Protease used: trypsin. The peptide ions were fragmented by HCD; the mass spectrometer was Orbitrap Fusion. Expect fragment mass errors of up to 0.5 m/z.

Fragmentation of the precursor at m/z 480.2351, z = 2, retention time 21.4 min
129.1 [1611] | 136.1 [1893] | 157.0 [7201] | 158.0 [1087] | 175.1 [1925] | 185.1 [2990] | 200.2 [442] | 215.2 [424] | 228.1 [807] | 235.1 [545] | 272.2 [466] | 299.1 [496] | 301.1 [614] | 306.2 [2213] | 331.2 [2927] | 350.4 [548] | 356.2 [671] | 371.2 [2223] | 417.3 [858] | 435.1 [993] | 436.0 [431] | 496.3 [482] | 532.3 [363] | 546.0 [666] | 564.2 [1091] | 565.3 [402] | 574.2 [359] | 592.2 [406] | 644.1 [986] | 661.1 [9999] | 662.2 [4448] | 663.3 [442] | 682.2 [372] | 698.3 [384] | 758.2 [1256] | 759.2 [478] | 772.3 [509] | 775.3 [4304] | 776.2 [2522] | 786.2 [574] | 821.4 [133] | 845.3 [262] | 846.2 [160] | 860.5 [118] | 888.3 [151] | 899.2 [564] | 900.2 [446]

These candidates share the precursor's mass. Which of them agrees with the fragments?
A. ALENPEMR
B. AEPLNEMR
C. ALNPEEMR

Answer: C (ALNPEEMR). Count of matched b and y ions: 7 for A, 7 for B and 10 for C.

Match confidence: very strong
Ions assigned: a(2) or y(1)-H2O (157.0), y(1) (175.1), b(2) (185.1), b(3) (299.1), y(2) (306.2), y(5) 2+ (331.2), y(3) (435.1), y(4) (564.2), y(4) iso1 (565.3), y(5)-NH3 (644.1), y(5) (661.1), y(5) iso1 (662.2), y(6)-NH3 (758.2), y(6)-NH3 iso1 (759.2), y(6) (775.3), y(6) iso1 (776.2)